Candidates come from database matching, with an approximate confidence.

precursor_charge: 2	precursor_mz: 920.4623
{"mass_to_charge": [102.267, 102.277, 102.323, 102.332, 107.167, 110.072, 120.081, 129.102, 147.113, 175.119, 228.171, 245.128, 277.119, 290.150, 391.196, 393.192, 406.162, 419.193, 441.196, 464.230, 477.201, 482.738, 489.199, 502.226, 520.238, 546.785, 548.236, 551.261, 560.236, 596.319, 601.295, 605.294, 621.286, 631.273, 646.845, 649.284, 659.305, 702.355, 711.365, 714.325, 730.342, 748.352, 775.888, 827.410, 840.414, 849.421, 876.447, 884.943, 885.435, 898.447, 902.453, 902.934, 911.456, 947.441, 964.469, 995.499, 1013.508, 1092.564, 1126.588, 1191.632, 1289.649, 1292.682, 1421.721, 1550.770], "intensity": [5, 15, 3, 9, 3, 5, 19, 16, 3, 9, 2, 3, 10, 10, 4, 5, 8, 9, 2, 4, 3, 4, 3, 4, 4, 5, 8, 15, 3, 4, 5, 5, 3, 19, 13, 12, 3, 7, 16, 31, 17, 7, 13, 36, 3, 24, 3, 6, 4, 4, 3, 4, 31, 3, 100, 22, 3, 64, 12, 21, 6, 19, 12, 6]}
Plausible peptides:
#1 AAFEETVKHLYSASMR (99%)
Theoretical neutral mass: 1838.8985 Da
Mass error: +6.3 ppm
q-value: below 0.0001
Taxon: Methanococcus maripaludis
Observed mass: 1838.910 Da
Fragment ions:
m/z 110.07: immonium H
m/z 120.08: immonium F
m/z 175.12: y1+
m/z 228.17: int(VK)
m/z 277.12: int(FE)
m/z 290.15: b3+
m/z 391.20: a4+
m/z 393.19: y3+
m/z 406.16: int(FEE)
m/z 419.19: b4+
m/z 464.23: y4+
m/z 477.20: int(AFEE)
m/z 482.74: y8++
m/z 520.24: a5+
m/z 546.79: y9++
m/z 548.24: b5+
m/z 551.26: y5+
m/z 596.32: y10++
m/z 621.29: a6+
m/z 631.27: b6-H2O+
m/z 646.85: y11++
m/z 649.28: b6+
m/z 702.36: y12-H2O++
m/z 711.37: y12++
m/z 714.33: y6+
m/z 730.34: b7-H2O+
m/z 748.35: b7+
m/z 775.89: y13++
m/z 827.41: y7+
m/z 840.41: y14-H2O++
m/z 849.42: y14++
m/z 876.45: b8+
m/z 884.94: y15++
m/z 911.46: parent-H2O++
m/z 947.44: y8-NH3+
m/z 964.47: y8+
m/z 995.50: b9-H2O+
m/z 1013.51: b9+
m/z 1092.56: y9+
m/z 1126.59: b10+
m/z 1191.63: y10+
m/z 1289.65: b11+
m/z 1292.68: y11+
m/z 1421.72: y12+
m/z 1550.77: y13+

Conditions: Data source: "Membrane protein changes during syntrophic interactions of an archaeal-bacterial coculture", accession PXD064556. Organisms in this study: Nitratidesulfovibrio vulgaris str. Hildenborough and Methanococcus maripaludis S2. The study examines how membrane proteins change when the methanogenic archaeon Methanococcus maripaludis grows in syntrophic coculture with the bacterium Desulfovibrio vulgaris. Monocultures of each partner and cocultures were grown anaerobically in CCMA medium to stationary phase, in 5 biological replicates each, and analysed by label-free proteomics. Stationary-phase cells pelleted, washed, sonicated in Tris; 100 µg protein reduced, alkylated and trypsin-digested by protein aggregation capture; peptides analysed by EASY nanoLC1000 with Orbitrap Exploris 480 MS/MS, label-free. The sample: treatment: monoculture; material: whole cells; medium: CCMA medium, anaerobic, 37 °C; time: stationary phase. Proteins were proteolysed with trypsin. Note that the data were acquired on Orbitrap Exploris 480 with HCD fragmentation.